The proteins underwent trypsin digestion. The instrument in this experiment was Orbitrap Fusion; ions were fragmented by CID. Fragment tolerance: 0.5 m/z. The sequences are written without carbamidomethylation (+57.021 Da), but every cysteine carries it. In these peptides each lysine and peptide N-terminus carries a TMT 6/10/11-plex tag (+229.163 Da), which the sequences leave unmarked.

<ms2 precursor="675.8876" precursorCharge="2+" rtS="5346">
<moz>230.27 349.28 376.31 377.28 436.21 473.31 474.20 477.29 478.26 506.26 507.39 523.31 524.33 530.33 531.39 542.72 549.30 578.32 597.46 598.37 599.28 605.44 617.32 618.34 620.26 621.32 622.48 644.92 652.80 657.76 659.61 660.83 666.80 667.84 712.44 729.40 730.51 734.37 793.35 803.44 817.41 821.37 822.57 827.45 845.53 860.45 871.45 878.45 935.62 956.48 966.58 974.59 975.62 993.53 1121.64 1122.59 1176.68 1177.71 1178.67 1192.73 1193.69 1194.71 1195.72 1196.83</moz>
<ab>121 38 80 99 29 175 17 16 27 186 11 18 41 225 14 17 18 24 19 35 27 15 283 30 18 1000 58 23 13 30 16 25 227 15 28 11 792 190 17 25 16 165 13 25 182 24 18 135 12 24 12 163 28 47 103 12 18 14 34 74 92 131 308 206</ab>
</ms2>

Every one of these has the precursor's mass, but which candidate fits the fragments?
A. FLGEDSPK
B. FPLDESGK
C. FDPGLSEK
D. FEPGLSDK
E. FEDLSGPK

E - FEDLSGPK. Matched b and y ions per candidate: 6 for A, 5 for B, 4 for C, 9 for D and 13 for E.

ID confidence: 0.99
Annotation: 376.31 is y1+ | 473.31 is y2+ | 530.33 is y3+ | 617.32 is y4+ | 730.51 is y5+ | 845.53 is y6+ | 974.59 is y7+ | 377.28 is b1+ | 506.26 is b2+ | 621.32 is b3+ | 734.37 is b4+ | 821.37 is b5+ | 878.45 is b6+ | 712.44 is y5-H2O+ | 827.45 is y6-H2O+ | 956.48 is y7-H2O+ | 803.44 is b5-H2O+ | 860.45 is b6-H2O+ | 349.28 is a1+ | 478.26 is a2+ | 666.80 is prec-H2O++ | 474.20 is y2+ M+1 | 507.39 is b2+ M+1 | 531.39 is y3+ M+1 | 618.34 is y4+ M+1 | 622.48 is b3+ M+1